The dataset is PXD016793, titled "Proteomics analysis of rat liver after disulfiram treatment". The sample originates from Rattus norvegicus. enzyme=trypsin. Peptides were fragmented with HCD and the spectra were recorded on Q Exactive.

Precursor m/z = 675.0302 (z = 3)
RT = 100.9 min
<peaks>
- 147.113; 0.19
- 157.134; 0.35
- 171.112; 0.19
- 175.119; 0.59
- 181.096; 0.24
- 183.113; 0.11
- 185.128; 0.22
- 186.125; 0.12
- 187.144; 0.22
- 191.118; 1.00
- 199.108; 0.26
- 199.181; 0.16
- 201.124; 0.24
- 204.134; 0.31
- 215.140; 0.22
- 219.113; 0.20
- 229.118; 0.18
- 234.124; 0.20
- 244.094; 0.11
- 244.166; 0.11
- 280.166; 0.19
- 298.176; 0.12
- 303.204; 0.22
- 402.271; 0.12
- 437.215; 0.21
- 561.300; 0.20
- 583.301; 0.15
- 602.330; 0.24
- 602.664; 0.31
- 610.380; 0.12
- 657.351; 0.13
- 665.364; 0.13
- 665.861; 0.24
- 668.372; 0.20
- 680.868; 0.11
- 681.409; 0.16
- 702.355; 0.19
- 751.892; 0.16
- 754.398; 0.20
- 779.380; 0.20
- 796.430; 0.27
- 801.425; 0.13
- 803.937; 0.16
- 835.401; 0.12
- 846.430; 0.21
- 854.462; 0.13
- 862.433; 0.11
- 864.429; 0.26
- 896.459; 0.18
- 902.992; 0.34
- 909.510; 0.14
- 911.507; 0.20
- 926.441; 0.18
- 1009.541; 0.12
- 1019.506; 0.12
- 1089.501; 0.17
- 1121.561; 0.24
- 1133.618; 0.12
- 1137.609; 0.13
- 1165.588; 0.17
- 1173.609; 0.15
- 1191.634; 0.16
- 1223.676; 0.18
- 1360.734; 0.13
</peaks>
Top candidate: AFPTVFHSNLIQHEVVGK - very high
Modified residues: none
Formula: C94H143N25O25
Calculated mass: 2022.0687 Da
Explained intensity: 38%
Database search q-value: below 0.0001
Protein match: N-fatty-acyl-amino acid synthase/hydrolase PM20D1 (Pm20d1, A6IC31)
Residues: 86-103
Species: Rattus norvegicus
Stretches of unproven order: A1-F2, S8-L10, H13-E14
Assigned peaks:
<peaks>
- 147.113; 0.19 (y1)
- 157.134; 0.35 (?)
- 171.112; 0.19 (?)
- 175.119; 0.59 (?)
- 181.096; 0.24 (?)
- 183.113; 0.11 (?)
- 185.128; 0.22 (?)
- 186.125; 0.12 (y2-18)
- 187.144; 0.22 (?)
- 191.118; 1.00 (a2)
- 199.108; 0.26 (?)
- 199.181; 0.16 (?)
- 201.124; 0.24 (?)
- 204.134; 0.31 (y2)
- 215.140; 0.22 (?)
- 219.113; 0.20 (b2)
- 229.118; 0.18 (?)
- 234.124; 0.20 (?)
- 244.094; 0.11 (?)
- 244.166; 0.11 (?)
- 280.166; 0.19 (PTV-18 internal)
- 298.176; 0.12 (PTV internal)
- 303.204; 0.22 (y3)
- 402.271; 0.12 (y4)
- 437.215; 0.21 (?)
- 561.300; 0.20 (?)
- 583.301; 0.15 (?)
- 602.330; 0.24 (y16(3+))
- 602.664; 0.31 (y16(3+) M+1)
- 610.380; 0.12 (?)
- 657.351; 0.13 (?)
- 665.364; 0.13 (?)
- 665.861; 0.24 (?)
- 668.372; 0.20 (y6)
- 680.868; 0.11 (y12(2+))
- 681.409; 0.16 (?)
- 702.355; 0.19 (?)
- 751.892; 0.16 (?)
- 754.398; 0.20 (y13(2+))
- 779.380; 0.20 (?)
- 796.430; 0.27 (y7)
- 801.425; 0.13 (?)
- 803.937; 0.16 (y14(2+))
- 835.401; 0.12 (?)
- 846.430; 0.21 (?)
- 854.462; 0.13 (y15(2+))
- 862.433; 0.11 (?)
- 864.429; 0.26 (?)
- 896.459; 0.18 (?)
- 902.992; 0.34 (y16(2+))
- 909.510; 0.14 (y8)
- 911.507; 0.20 (?)
- 926.441; 0.18 (?)
- 1009.541; 0.12 (?)
- 1019.506; 0.12 (?)
- 1089.501; 0.17 (?)
- 1121.561; 0.24 (?)
- 1133.618; 0.12 (?)
- 1137.609; 0.13 (?)
- 1165.588; 0.17 (?)
- 1173.609; 0.15 (?)
- 1191.634; 0.16 (?)
- 1223.676; 0.18 (y11)
- 1360.734; 0.13 (y12)
</peaks>